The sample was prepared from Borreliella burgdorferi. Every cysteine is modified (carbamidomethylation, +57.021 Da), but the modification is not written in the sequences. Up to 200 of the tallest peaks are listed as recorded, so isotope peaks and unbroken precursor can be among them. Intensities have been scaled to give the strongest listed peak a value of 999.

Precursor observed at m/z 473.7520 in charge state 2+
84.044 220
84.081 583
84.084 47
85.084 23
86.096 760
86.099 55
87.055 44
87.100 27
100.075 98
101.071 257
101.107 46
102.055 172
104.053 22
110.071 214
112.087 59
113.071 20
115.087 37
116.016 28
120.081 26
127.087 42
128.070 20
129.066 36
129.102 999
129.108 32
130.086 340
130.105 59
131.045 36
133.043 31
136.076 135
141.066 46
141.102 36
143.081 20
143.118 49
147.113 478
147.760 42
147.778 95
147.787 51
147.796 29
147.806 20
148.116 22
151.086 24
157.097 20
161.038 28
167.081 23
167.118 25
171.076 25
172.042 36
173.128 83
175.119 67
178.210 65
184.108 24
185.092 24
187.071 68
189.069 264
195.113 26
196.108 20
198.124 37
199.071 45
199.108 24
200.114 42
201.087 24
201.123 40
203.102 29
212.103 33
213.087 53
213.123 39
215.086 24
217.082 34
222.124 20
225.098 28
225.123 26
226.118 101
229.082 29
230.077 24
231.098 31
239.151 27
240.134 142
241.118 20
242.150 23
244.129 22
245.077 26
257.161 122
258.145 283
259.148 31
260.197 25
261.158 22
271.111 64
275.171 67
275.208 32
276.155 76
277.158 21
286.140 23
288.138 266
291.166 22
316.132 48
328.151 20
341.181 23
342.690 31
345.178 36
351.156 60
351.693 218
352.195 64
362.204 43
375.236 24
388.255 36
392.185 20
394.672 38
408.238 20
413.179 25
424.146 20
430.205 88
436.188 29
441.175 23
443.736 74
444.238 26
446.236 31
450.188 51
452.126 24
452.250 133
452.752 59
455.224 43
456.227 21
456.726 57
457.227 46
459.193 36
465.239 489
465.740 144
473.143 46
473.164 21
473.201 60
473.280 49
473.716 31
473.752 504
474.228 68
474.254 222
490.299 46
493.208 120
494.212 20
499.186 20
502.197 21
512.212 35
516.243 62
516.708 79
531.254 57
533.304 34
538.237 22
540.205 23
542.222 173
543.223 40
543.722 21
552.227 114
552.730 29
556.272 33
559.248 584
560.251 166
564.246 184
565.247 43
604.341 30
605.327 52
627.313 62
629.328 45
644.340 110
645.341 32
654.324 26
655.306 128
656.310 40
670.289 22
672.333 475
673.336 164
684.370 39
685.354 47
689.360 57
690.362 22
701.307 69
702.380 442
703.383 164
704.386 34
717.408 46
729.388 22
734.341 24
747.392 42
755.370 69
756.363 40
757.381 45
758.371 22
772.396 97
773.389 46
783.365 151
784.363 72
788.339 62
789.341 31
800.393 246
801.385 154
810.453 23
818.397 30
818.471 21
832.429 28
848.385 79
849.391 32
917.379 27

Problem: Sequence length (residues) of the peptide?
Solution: 8 residues.

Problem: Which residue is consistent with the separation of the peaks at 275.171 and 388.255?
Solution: The separation is 113.084, consistent with leucine or isoleucine (L/I) at residue mass 113.084.

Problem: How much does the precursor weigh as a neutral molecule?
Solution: Subtract 1.00728 from the m/z and multiply the result by 2: 945.489 Da.

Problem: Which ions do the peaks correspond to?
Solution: 147.113 (y_1), 275.171 (y_2), 388.255 (y_3), 201.123 (b_2), 559.248 (b_5), 672.333 (b_6), 800.393 (b_7), 129.102 (y_1-H2O), 130.086 (y_1-NH3), 257.161 (y_2-H2O), 258.145 (y_2-NH3), 542.222 (b_5-NH3), 654.324 (b_6-H2O), 655.306 (b_6-NH3), 783.365 (b_7-NH3), 173.128 (a_2), 531.254 (a_5), 644.340 (a_6), 772.396 (a_7), 465.239 (p-NH3²⁺), 473.752 (p²⁺), 84.044 (immonium Q-NH3), 84.081 (immonium K-NH3), 86.096 (immonium L/I), 87.055 (immonium N), 101.071 (immonium Q), 101.107 (immonium K), 104.053 (immonium M), 85.084 (immonium K-NH3 M+1), 87.100 (immonium L/I M+1), 130.105 (y_1-H2O M+1), 259.148 (y_2-NH3 M+1), 465.740 (p-NH3²⁺ M+1), 474.254 (p²⁺ M+1), 543.223 (b_5-NH3 M+1), 560.251 (b_5 M+1), 645.341 (a_6 M+1), 656.310 (b_6-NH3 M+1), 673.336 (b_6 M+1), 773.389 (a_7 M+1), 784.363 (b_7-NH3 M+1), 801.385 (b_7 M+1)

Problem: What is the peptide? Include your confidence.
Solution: TVNM[Oxidation]PLQK
How sure: 0.90

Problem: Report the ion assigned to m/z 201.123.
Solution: The ion b_2 accounts for m/z 201.123: the first 2 residues (TV), charge 1+.

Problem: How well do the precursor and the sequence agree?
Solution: The m/z calculates to 473.7550, so the error is -6.2 ppm.